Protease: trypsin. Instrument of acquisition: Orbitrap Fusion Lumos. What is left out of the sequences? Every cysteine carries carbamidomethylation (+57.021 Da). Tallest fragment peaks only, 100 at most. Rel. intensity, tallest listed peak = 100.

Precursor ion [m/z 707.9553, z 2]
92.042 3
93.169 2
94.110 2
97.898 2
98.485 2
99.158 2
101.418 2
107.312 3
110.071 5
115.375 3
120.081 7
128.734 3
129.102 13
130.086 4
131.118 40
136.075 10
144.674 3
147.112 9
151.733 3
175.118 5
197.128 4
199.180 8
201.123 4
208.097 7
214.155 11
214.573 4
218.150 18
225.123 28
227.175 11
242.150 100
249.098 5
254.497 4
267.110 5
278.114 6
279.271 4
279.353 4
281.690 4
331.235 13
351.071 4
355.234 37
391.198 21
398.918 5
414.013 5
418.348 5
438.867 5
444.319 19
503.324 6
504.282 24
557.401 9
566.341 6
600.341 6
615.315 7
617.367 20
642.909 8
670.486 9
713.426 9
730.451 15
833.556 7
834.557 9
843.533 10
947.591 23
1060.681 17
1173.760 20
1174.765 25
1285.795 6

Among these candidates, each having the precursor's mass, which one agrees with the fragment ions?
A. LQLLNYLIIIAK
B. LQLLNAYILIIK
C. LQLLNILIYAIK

A, LQLLNYLIIIAK. The b and y ion matches total 12 for A, 7 for B and 8 for C.

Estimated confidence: firm
Peak identities: 147.112: y1, 218.150: y2, 331.235: y3, 444.319: y4, 557.401: y5, 670.486: y6, 833.556: y7, 947.591: y8, 1060.681: y9, 1173.760: y10, 242.150: b2, 355.234: b3, 129.102: y1-H2O, 130.086: y1-NH3, 201.123: y2-NH3, 225.123: b2-NH3, 214.155: a2, 199.180: int LL-CO, 227.175: int LL, 278.114: int NY, 391.198: int LNY, 503.324: int YLII, 504.282: int LLNY, 136.075: immonium Y, 1174.765: y10 isotope